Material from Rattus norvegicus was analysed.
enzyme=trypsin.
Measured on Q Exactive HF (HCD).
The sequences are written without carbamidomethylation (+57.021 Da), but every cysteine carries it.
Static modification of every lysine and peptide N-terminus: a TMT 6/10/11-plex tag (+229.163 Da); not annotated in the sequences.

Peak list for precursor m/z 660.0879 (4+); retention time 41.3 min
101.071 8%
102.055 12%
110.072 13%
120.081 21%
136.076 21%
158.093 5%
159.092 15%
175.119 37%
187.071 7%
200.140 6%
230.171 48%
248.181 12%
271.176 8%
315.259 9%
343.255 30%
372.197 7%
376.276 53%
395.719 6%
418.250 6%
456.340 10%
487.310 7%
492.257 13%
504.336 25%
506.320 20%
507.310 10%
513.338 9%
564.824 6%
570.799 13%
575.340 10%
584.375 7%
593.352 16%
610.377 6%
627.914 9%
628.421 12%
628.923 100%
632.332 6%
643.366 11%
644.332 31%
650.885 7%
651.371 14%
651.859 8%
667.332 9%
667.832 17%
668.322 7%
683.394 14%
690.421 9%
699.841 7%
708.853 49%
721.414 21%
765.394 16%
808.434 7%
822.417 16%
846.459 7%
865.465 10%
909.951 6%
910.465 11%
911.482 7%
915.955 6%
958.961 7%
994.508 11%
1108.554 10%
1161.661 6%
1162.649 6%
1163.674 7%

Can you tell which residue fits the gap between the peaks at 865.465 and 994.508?
Difference 129.043, in line with glutamate (E) (residue mass 129.043).

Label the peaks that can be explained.
y1 +R 175.119 | y4 +PGY 492.257 | y7^2 +MCK 570.799 | y8^2 +F 644.332 | y9^2 +E 708.853 | y10^2 +I 765.394 | y11^2 +N 822.417 | y14^2 +SGE 958.961 | b1 +I 343.255 | b2 +Y 506.320 | b3 +S 593.352 | b4 +Q 721.414 | b6 +SG 865.465 | b7 +E 994.508 | b8 +N 1108.554 | y1-NH3 158.093 | y9-H2O^2 699.841 | b3-H2O 575.340 | a1 315.259 | internal GE 187.071 | imm Q 101.071 | imm E 102.055 | imm F 120.081 | imm Y 136.076 | tag ion 230.171

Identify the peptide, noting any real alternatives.
1. IYSQSGENIEFMCKPGYR (99%)

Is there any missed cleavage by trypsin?
Missed cleavages: none.

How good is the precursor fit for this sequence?
The mass error is +3.5 ppm, as the calculated m/z is 660.0856.

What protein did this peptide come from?
Complement factor H (Cfh, Q91YB6), residues 1196 to 1213; it is shared, with other genes numbering 2.

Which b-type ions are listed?
b1, b2, b3, b4, b6, b7 and b8.